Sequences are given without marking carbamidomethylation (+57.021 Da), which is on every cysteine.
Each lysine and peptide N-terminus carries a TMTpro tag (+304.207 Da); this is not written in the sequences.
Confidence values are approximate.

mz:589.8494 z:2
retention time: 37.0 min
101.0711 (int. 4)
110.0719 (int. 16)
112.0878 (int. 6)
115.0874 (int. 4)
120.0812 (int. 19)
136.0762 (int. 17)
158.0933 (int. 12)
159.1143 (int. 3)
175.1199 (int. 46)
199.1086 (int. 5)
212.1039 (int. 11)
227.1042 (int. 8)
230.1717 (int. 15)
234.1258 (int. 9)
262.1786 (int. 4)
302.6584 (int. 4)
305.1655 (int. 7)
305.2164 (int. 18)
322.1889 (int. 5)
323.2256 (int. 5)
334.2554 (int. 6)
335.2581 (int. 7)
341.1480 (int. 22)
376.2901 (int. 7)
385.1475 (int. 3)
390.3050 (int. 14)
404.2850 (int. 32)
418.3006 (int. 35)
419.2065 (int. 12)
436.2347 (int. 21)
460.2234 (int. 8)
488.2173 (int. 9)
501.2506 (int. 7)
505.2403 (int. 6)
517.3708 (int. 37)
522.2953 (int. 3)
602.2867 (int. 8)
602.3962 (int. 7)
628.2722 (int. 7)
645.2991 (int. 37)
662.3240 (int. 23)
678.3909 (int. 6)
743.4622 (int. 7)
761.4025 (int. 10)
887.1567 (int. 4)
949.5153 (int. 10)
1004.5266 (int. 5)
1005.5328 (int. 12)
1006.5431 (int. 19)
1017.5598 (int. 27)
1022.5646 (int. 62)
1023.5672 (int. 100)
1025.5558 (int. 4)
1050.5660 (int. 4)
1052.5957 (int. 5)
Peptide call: LVPENFR - good
Formula: C48[13C]7H88N12[15N]2O14
Calculated mass: 1177.6780 Da
Mass error: +5.3 ppm
Explained peaks:
- imm R-NH3, 112.0878
- imm F, 120.0812
- y1-NH3+, 158.0933
- y1+, 175.1199
- y2-NH3+, 305.1655
- intact tag, 305.2164
- y2+, 322.1889
- internal PEN, 341.1480
- a1+, 390.3050
- b1+, 418.3006
- y3-NH3+, 419.2065
- y3+, 436.2347
- internal PENF, 488.2173
- b2+, 517.3708
- y5-NH3+, 645.2991
- y5+, 662.3240
- b4+, 743.4622
- y6+, 761.4025

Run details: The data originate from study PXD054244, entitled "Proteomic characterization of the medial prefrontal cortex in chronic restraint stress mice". Species of origin: Mus musculus. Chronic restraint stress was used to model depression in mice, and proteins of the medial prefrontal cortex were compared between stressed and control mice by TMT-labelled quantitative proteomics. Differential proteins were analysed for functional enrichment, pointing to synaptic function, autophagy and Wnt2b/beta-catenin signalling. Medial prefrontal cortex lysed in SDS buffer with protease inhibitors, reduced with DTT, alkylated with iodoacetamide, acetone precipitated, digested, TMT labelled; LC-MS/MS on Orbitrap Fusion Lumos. Experimental condition: material: medial prefrontal cortex. Protease: trypsin. Instrument used: Orbitrap Fusion Lumos.